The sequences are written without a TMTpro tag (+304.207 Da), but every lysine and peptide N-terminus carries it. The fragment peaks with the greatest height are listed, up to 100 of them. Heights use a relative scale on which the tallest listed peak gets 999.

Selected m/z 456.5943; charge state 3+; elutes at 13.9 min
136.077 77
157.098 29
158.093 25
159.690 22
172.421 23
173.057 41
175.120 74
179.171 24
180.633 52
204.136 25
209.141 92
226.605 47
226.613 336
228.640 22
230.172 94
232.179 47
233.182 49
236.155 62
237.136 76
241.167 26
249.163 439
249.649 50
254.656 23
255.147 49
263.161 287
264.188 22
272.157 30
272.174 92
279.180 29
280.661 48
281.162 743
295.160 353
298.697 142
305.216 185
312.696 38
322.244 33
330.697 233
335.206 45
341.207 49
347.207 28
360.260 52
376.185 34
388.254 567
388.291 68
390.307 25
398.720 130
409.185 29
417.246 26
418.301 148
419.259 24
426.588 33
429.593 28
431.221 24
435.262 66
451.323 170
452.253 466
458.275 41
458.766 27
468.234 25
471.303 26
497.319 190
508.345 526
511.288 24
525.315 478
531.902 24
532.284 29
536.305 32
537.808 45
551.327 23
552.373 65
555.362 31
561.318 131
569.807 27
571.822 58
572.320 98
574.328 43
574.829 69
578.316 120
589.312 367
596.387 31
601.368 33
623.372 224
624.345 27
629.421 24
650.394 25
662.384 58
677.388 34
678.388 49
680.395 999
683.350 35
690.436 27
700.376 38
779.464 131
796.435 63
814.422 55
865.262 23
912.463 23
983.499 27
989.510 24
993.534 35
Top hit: M[Oxidation]HVGDGK
Reliability: very strong, 99%
Molecular formula: C46[13C]14H100N12[15N]4O17S; Theoretical neutral mass: 1366.7524 Da; Precursor mass error: +6.3 ppm; Intensity explained: 41%; Order not fixed by the main ion series: none
Labelled peaks: 451.32 -> y1, 508.35 -> y2, 623.37 -> y3, 680.40 -> y4, 779.46 -> y5, 458.77 -> y6 2+, 452.25 -> b1, 589.31 -> b2, 295.16 -> b2 2+, 662.38 -> y4-H2O, 525.32 -> b2-CH4SO, 796.44 -> b5-CH4SO, 561.32 -> a2, 435.26 -> parent-CH4SO 3+, 409.19 -> int. HVGD, 305.22 -> cleaved tag
Likely interfering peptide: LHNQNSVPR/3 at m/z 456.93, with 175.12 -> y1, 272.17 -> y2, 458.28 -> y4, 555.36 -> b2, 572.32 -> y5, 700.38 -> y6, 814.42 -> y7

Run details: This one is from Mus musculus. Experimental condition: run type: fraction series; material: neocortex; fraction: basic pH fraction 64. For digestion, trypsin was used. Acquisition details: instrument Orbitrap Exploris 480, fragmentation HCD.